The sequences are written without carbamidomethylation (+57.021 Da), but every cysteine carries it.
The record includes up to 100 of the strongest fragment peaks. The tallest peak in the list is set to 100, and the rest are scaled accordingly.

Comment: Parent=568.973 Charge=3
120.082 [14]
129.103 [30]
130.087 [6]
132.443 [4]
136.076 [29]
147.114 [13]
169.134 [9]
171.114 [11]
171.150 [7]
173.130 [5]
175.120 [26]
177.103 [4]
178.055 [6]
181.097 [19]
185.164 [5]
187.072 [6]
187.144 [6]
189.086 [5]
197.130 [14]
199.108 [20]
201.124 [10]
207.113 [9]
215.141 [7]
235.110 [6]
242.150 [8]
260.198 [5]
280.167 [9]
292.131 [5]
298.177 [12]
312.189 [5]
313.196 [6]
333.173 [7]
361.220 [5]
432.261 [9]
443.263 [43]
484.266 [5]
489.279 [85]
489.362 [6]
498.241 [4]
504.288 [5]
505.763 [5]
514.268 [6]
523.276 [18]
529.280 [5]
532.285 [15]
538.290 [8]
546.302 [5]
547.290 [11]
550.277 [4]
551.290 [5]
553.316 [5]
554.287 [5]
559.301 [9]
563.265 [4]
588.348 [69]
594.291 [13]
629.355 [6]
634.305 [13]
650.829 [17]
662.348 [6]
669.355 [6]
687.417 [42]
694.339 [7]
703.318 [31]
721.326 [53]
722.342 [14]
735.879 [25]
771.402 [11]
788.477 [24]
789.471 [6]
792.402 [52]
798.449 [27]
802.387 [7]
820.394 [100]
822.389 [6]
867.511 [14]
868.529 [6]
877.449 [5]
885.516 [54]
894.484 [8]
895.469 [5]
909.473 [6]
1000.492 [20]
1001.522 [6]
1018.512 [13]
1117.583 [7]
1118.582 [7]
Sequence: NRYEASVPTVVGAVSR
Confidence: confident, 99%
Elemental formula: C73H121N23O24
Theoretical neutral mass: 1703.8955 Da
Cleavages seen: 11 of 15
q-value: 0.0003
Stretches of unproven order: N1-E4, V14-S15
Fragment matches:
| m/z | ion |
|---|---|
| 136.076 | imm Y |
| 169.134 | internal VP-28 |
| 171.114 | internal AV |
| 173.130 | internal TV-28 |
| 175.120 | y1 |
| 181.097 | internal PT-18 |
| 197.130 | internal VP |
| 199.108 | internal PT |
| 201.124 | internal TV |
| 280.167 | internal VPT-18 |
| 298.177 | internal VPT |
| 361.220 | y3 |
| 432.261 | y4 |
| 443.263 | y9(2+) |
| 489.279 | y5 |
| 550.277 | b10-18(2+) |
| 563.265 | b4 |
| 588.348 | y6 |
| 634.305 | b5 |
| 687.417 | y7 |
| 703.318 | b6-18 |
| 721.326 | b6 |
| 788.477 | y8 |
| 792.402 | a7 |
| 802.387 | b7-18 |
| 820.394 | b7 |
| 867.511 | y9-18 |
| 885.516 | y9 |
| 1000.492 | b9-18 |
| 1018.512 | b9 |
| 1117.583 | b10 |
| 1118.582 | b10+i |

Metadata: The peptides come from proteins digested with trypsin. Fragmentation was carried out by HCD, with LTQ Orbitrap Elite as the instrument.